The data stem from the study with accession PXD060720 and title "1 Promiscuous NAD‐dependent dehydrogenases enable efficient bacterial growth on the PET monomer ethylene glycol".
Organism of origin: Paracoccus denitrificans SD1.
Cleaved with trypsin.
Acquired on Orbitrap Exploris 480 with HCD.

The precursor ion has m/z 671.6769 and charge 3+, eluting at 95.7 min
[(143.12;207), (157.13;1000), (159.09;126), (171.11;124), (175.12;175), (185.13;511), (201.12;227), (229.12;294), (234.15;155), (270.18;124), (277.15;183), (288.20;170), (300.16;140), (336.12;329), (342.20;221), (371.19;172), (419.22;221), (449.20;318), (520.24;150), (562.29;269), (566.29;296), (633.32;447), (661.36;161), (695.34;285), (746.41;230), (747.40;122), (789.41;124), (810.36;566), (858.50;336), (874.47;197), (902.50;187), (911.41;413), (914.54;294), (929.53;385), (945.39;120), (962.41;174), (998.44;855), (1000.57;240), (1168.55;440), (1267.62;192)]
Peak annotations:
143.12,internal-LG-CO
157.13,a2
171.11,internal-LG
185.13,b2
201.12,internal-LS
234.15,y2
270.18,internal-IVG
277.15,internal-YL
336.12,internal-GDY
419.22,y4
449.20,internal-LGDY
520.24,b5
566.29,y5
633.32,b6
695.34,y6
746.41,b7
747.40,y14(2+)
810.36,y7
902.50,b9
911.41,y8
998.44,y9
1168.55,y11
1267.62,y12
Interpretation: ALGDYLIVGLSTDEFNASK [0.99]
PTMs: none; Elemental formula: C90H141N21O31; Calculated monoisotopic mass: 2012.0102 Da; Share of listed intensity explained: 68%; Protein's organism: Paracoccus denitrificans; Observed mass: 2012.009 Da